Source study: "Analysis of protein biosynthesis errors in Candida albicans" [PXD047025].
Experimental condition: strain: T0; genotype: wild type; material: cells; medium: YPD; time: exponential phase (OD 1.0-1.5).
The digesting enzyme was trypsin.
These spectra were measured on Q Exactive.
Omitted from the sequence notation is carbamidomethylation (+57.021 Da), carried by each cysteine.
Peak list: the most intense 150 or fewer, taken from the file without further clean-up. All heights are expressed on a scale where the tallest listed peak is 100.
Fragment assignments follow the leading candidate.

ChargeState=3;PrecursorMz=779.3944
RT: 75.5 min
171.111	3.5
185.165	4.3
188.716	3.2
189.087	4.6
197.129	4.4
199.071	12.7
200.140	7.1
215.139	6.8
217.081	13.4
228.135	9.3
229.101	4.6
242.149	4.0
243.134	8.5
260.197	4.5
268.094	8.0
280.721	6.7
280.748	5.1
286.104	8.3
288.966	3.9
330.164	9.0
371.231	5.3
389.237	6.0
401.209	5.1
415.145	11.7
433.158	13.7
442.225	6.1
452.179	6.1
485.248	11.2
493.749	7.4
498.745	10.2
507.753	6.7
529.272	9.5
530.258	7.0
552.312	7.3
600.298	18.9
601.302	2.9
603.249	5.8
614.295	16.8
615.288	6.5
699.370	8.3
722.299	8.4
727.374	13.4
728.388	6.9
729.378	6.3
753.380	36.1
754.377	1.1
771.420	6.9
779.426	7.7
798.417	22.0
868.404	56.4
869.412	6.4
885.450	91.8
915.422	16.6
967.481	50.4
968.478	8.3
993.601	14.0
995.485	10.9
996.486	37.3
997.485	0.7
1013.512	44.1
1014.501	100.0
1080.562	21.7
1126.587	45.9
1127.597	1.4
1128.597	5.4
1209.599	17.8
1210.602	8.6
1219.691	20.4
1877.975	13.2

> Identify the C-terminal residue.
K, lysine.

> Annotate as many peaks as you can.
260.197: y2, 389.237: y3, 552.312: y4, 753.380: y6, 868.404: y7, 967.481: y8, 1080.562: y9, 1209.599: y10, 171.111: b2, 529.272: b5, 600.298: b6, 915.422: b9, 1014.501: b10, 507.753: b10^2, 371.231: y3-H2O, 996.486: b10-H2O, 498.745: b10-H2O^2, 200.140: int KA, 215.139: int IE-CO, 229.101: int PM, 243.134: int IE, 601.302: b6 M+1, 754.377: y6 M+1, 869.412: y7 M+1, 968.478: y8 M+1, 997.485: b10-H2O M+1, 1210.602: y10 M+1

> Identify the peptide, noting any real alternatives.
LGDDKAPMSVIELVDSNYEIK
Confidence: 99%
Probable second peptide in the scan: DTSELQSAIEYFR (2+), giving 217.081: b2, 433.158: b4, 485.248: y3, 614.295: y4, 727.374: y5, 798.417: y6, 885.450: y7, 1013.512: y8, 1126.587: y9